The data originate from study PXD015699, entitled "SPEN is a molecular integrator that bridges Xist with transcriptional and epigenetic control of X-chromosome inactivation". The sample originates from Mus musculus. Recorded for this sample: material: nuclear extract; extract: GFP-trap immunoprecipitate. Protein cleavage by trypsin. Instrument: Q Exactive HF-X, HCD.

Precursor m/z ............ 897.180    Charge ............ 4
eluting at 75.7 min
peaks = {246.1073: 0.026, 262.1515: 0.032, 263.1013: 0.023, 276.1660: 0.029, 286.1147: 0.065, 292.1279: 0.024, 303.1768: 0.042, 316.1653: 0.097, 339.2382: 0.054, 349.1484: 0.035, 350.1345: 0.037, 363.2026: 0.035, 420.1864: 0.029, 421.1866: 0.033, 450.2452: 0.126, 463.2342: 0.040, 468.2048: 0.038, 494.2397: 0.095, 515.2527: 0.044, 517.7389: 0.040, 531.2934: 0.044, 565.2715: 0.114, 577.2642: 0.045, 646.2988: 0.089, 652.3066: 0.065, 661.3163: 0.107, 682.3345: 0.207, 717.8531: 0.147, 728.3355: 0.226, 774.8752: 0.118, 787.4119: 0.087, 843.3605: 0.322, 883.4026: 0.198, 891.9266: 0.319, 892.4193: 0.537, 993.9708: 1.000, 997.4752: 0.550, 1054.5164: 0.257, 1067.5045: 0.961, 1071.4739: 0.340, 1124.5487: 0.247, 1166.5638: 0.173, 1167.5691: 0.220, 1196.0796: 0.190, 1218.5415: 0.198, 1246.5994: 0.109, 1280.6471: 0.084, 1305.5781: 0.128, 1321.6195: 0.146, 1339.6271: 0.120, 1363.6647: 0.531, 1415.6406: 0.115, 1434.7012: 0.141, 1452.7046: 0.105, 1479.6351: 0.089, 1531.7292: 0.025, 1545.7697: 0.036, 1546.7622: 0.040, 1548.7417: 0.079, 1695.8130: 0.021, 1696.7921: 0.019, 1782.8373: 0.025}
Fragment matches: 262.1515: y2 +SR, 363.2026: y3 +T, 494.2397: y4 +M, 577.2642: y10++, 1363.6647: y12 +PL, 682.3345: y12++, 1434.7012: y13 +A, 717.8531: y13++, 1548.7417: y14 +N, 774.8752: y14++, 1695.8130: y15 +F, 1782.8373: y16 +S, 891.9266: y16++, 993.9708: y18++ +GF, 1067.5045: y19++ +F, 1167.5691: y21++ +SL, 1196.0796: y22++ +G, 1246.5994: y23++ +T, 531.2934: b5, 1339.6271: b14, 1452.7046: b15 +L, 1531.7292: y14-NH3, 1321.6195: b14-H2O, 661.3163: b14-H2O++, 246.1073: int. SSA, 292.1279: int. GFS, 316.1653: int. PFA, 339.2382: int. PLK, 349.1484: int. SFN, 420.1864: int. SFNA, 463.2342: int. PFAF
Top candidate: SKPFAFGNSSATGSLFGFSFNAPLKNSNSEMTSR [90%]
Modifications: none
Share of listed intensity explained: 54%
Cleavages seen: 16 of 33